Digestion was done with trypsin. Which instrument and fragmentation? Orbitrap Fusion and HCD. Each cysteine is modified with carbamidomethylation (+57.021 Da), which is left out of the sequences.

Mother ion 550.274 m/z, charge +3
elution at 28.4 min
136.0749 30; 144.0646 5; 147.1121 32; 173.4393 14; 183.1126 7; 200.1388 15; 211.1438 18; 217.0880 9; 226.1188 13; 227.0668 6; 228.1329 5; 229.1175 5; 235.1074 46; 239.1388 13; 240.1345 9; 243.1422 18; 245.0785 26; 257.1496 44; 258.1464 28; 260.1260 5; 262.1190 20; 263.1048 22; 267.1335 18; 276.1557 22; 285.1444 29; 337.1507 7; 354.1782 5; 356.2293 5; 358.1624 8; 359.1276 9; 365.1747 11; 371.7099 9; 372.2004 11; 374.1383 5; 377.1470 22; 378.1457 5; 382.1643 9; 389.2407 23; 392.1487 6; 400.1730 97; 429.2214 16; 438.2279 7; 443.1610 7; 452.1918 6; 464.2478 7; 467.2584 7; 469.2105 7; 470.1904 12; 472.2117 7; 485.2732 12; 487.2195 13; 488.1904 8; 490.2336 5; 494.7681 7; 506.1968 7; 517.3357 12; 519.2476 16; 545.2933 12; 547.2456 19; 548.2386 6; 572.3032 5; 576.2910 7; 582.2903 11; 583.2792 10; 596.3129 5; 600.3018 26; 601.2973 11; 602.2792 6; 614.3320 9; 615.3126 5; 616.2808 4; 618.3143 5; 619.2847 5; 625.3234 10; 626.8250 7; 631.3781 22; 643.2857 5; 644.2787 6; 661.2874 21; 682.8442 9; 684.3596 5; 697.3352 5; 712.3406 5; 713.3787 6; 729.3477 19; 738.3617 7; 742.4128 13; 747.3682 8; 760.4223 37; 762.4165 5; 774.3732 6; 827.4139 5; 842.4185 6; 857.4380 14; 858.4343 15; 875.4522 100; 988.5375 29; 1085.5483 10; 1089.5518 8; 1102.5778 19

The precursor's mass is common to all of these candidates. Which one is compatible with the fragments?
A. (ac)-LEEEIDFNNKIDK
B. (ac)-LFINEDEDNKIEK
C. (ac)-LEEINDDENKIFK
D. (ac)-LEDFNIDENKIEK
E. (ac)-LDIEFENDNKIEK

Option D: (ac)-LEDFNIDENKIEK.

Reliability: probable, 90%
Annotation: y1 = 147.1121 | int(NI-CO) = 200.1388 | int(ED-H2O) = 227.0668 | int(NI) = 228.1329 | int(ID) = 229.1175 | int(DF-CO) = 235.1074 | int(ED) = 245.0785 | a2 = 257.1496 | y2-H2O = 258.1464 | int(FN) = 262.1190 | int(DF) = 263.1048 | b2-H2O = 267.1335 | y2 = 276.1557 | b2 = 285.1444 | int(NKI) = 356.2293 | int(IDE) = 358.1624 | y6-H2O++ = 371.7099 | y6-NH3++ = 372.2004 | int(EDF-H2O) = 374.1383 | int(DFN) = 377.1470 | b3-H2O = 382.1643 | y3 = 389.2407 | int(EDF) = 392.1487 | b3 = 400.1730 | y7-H2O++ = 429.2214 | y7++ = 438.2279 | int(ENKI) = 485.2732 | int(DENK) = 487.2195 | int(DFNI) = 490.2336 | y8++ = 494.7681 | y4 = 517.3357 | a4 = 519.2476 | b4 = 547.2456 | y10++ = 625.3234 | y5 = 631.3781 | b5 = 661.2874 | y11++ = 682.8442 | y12-H2O++ = 738.3617 | y6-H2O = 742.4128 | y12++ = 747.3682 | y6 = 760.4223 | b6 = 774.3732 | y7-H2O = 857.4380 | y7-NH3 = 858.4343 | y7 = 875.4522 | y8 = 988.5375 | y9-NH3 = 1085.5483 | y9 = 1102.5778